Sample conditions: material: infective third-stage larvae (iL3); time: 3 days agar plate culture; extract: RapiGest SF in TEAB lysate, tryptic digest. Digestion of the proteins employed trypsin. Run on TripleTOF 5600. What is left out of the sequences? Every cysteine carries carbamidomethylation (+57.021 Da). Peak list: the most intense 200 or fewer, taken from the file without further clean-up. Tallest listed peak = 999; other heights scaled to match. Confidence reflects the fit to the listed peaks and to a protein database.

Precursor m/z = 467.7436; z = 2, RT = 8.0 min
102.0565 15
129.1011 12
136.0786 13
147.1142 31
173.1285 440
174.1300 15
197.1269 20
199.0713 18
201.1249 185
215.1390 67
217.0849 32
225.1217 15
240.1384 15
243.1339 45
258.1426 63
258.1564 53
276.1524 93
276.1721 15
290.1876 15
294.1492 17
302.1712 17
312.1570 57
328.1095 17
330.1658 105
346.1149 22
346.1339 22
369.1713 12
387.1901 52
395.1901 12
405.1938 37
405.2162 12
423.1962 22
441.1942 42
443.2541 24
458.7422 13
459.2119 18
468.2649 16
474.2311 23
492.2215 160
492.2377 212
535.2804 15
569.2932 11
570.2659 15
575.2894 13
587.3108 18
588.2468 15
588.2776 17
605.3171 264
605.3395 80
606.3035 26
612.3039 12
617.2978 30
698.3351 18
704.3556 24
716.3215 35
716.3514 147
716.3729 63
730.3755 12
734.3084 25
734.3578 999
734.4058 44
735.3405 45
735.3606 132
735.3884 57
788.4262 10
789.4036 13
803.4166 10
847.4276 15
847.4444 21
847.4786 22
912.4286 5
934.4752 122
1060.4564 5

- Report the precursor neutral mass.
  933.473 Da, the result of (m/z minus 1.00728) times 2.

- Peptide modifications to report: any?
  None.

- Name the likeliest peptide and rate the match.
  SLELSEEK [0.99]

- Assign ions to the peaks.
  102.06 (imm. E); 129.10 (y1-H2O); 147.11 (y1); 173.13 (a2); 174.13 (a2+i); 199.07 (SE-H2O internal); 201.12 (b2); 215.14 (LE-CO internal); 217.08 (SE internal); 243.13 (LE internal); 258.14 (y2-H2O); 276.15 (y2); 302.17 (a3); 312.16 (b3-H2O); 330.17 (b3); 387.19 (y3-H2O); 405.19 (y3); 443.25 (b4); 458.74 (p-H2O(2+)); 459.21 (ELSE internal); 474.23 (y4-H2O); 492.24 (y4); 587.31 (y5-H2O); 588.28 (y5-NH3); 605.32 (y5); 716.35 (y6-H2O); 734.36 (y6); 735.36 (y6+i); 847.44 (y7); 934.48 (p)

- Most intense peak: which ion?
  The ion y6 gives the peak at m/z 734.3578; it corresponds to the last 6 residues (ELSEEK), charge 1+.

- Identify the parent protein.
  Tropomyosin (A0AAF5CZI8), residues 239 to 246 (shared; other genes: 2).

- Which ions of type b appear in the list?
  b2, b3 and b4.